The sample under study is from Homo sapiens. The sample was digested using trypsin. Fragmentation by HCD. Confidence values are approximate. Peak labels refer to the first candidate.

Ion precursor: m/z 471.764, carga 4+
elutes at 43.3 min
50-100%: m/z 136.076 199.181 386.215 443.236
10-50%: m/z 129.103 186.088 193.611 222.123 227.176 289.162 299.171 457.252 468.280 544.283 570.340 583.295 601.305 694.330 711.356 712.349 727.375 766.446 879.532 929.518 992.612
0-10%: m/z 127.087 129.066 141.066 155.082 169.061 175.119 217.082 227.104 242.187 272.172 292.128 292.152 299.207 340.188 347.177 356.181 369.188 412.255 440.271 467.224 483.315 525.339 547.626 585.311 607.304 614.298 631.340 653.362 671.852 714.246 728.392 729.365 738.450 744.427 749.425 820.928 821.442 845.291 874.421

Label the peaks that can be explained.
127.087 = GP-CO internal | 136.076 = immonium Y | 155.082 = GP internal | 175.119 = y1 | 186.088 = GQ internal | 193.611 = y4^2 | 199.181 = a2 | 222.123 = y5^2 | 227.104 = PE internal | 227.176 = b2 | 242.187 = IK internal | 289.162 = y3 | 292.128 = YQ internal | 292.152 = y7-H2O^2 | 299.171 = IGQ internal | 340.188 = PEL internal | 356.181 = y8-H2O^2 | 369.188 = y4-NH3 | 386.215 = y4 | 412.255 = b4 | 440.271 = b8^2 | 443.236 = y5 | 468.280 = IKPE internal | 525.339 = b5 | 544.283 = y6 | 583.295 = y7-H2O | 601.305 = y7 | 607.304 = y12-H2O^2 | 711.356 = y8-H2O | 729.365 = y8 | 820.928 = y16-NH3^2 | 874.421 = y9-H2O | 879.532 = b8 | 992.612 = b9

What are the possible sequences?
LIGQIKPELYQGTGPGGR, 0.99

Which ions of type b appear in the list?
b2, b4, b5, b8 and b9.

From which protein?
Synaptotagmin-3 (SYT3, Q9BQG1), residues 266 to 283.

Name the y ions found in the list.
y1, y3, y4, y5, y6, y7 and y8.

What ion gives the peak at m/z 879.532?
The identity of the m/z 879.532 peak is b8: the first 8 residues (LIGQIKPE), charge 1+.